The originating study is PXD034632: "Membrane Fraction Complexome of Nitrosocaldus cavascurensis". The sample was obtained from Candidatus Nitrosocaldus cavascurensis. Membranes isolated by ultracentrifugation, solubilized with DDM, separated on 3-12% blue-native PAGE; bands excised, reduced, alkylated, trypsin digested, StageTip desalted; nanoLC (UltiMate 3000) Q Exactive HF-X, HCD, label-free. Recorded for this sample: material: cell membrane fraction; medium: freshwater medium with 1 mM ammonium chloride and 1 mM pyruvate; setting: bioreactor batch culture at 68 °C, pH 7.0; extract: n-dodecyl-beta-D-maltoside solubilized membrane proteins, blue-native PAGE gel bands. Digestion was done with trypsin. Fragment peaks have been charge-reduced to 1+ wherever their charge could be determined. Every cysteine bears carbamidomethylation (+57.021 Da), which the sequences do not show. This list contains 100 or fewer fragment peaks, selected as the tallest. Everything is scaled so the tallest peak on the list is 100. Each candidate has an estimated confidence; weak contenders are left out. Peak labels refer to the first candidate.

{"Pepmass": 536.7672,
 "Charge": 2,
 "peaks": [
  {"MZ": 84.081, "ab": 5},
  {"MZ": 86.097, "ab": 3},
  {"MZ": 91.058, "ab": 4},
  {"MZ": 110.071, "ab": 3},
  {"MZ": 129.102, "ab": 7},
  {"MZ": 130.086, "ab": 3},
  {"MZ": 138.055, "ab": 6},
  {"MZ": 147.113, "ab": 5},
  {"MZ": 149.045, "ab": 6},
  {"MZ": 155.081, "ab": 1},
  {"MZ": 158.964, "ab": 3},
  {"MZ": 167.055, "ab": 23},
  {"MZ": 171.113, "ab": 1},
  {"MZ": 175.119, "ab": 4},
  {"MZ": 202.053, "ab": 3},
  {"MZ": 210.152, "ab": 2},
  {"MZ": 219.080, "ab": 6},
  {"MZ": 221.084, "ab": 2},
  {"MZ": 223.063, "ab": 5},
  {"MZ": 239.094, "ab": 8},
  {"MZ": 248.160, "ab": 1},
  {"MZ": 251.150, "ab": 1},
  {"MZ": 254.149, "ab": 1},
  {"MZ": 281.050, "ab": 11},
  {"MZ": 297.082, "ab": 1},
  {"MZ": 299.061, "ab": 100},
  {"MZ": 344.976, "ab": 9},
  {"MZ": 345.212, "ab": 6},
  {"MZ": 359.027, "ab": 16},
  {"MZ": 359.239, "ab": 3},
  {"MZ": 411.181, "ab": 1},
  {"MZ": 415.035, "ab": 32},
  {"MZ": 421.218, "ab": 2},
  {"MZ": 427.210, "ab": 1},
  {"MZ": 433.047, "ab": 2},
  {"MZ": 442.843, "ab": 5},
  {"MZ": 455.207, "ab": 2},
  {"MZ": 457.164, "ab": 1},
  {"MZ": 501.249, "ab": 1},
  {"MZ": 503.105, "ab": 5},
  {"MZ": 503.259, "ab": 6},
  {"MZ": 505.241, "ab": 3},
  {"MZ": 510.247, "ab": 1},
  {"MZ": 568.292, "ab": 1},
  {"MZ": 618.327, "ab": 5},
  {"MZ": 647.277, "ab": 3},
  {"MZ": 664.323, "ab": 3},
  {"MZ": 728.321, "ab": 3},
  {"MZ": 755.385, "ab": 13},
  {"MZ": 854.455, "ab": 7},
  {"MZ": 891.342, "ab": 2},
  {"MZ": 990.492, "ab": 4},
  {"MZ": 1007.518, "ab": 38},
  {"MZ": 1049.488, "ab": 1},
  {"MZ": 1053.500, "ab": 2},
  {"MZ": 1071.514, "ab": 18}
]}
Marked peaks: {"y1": 147.113, "y2": 248.160, "y3": 345.212, "y4": 505.241, "y5": 618.327, "y6": 755.385, "y7": 854.455, "y8++": 501.249, "b2": 219.080, "b4": 455.207, "b5": 568.292, "b6": 728.321, "y1-H2O": 129.102, "y1-NH3": 130.086, "b2-CH4SO": 155.081, "b3-CH4SO": 254.149, "b6-CH4SO": 664.323, "a4": 427.210, "immonium K-NH3": 84.081, "immonium L/I": 86.097, "immonium H": 110.071}
Match: AM[+15.9949]VHLCPTK (near certain)
PTMs: oxidation on M2
Molecular formula: C45H77N13O13S2
Explained intensity: 19%
Bonds covered: 8 of 8
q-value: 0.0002
Measured neutral mass: 1071.520 Da